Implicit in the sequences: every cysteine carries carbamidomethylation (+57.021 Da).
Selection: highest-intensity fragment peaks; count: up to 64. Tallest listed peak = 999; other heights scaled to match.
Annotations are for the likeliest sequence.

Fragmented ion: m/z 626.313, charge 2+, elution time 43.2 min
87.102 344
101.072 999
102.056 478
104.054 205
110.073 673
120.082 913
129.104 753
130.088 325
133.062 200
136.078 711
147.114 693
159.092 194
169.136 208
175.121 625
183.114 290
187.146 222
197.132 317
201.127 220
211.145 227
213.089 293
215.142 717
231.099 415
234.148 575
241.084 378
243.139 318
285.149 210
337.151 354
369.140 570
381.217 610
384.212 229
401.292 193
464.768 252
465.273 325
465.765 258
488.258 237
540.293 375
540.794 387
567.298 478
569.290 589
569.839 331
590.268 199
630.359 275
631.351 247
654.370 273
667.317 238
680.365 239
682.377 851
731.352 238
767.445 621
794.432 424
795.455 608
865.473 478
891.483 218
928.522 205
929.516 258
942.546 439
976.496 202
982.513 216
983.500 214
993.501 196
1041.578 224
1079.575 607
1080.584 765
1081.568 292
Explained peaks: Imm-Q at 101.072 | a(1) at 102.056 | Imm-F at 120.082 | y(1)-18 at 129.104 | y(1)-17 at 130.088 | y(1) at 147.114 | Imm-W at 159.092 | a(2) at 231.099 | y(2) at 234.148 | b(2)-18 at 241.084 | b(3)-18 at 369.140 | y(3) at 381.217 | y(8)-18^2 at 488.258 | y(4) at 567.298 | b(6)-18 at 667.317 | y(6) at 794.432 | y(7) at 865.473 | y(8)-17 at 976.496
Potential peptides:
1. EEQANLWFSK (99%)
PTMs: none
Elemental formula: C57H82N14O18
Intensity explained: 36%
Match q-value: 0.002
Peptide ends: one end was not made by the enzyme
Order not fixed by the main ion series: E1-Q3, N5-L6

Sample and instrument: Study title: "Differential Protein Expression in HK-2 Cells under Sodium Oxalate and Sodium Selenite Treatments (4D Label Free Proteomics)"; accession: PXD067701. This one is from Homo sapiens. Sample conditions: strain: HK-2; material: cells; treatment: sodium oxalate. Cleavage enzyme: trypsin. Tandem mass spectra were obtained on Q Exactive by means of HCD fragmentation.